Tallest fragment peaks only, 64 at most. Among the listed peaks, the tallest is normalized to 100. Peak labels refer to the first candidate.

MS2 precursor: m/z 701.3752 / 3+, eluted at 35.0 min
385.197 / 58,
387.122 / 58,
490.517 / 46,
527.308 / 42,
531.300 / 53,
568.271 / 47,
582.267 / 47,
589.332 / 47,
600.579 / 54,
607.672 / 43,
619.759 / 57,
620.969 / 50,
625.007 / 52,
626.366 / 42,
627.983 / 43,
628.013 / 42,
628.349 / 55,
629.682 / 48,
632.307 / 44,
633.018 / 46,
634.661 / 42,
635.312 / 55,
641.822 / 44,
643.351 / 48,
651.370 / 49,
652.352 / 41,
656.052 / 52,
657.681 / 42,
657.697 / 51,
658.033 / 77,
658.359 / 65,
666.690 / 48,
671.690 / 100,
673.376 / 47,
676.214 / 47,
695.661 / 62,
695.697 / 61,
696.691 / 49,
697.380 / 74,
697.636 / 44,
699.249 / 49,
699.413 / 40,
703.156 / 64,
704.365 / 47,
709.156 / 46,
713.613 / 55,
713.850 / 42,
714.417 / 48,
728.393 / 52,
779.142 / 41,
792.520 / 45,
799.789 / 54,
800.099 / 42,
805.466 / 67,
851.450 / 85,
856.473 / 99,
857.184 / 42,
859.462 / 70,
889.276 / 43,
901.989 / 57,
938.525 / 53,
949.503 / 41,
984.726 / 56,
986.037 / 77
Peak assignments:
805.47 y7
531.30 y9^2
859.46 y15^2
986.04 y18^2
657.70 y18^3
385.20 b4
713.85 b13^2
695.70 precursor-NH3^3
658.03 y18^3 iso1
Likeliest peptide: MPGVTVKDVNQQEFVRALA
Estimated probability: 0.90
Error: +2.3 ppm
Backbone bonds with an ion: 5 of 18
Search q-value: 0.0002
Species: Mus musculus
Precursor neutral mass: 2101.104 Da
Residues the ladder does not order: P2-V4, T5-N10, F14-A19

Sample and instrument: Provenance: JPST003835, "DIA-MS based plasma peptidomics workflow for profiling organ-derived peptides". The biological source of the sample is Mus musculus. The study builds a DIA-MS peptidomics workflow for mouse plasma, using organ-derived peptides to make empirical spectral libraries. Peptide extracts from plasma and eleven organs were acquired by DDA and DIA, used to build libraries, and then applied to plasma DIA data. Sample details: material: liver; extract: endogenous peptide extract. There was no protease digestion in this experiment. Tandem mass spectra were obtained on timsTOF HT.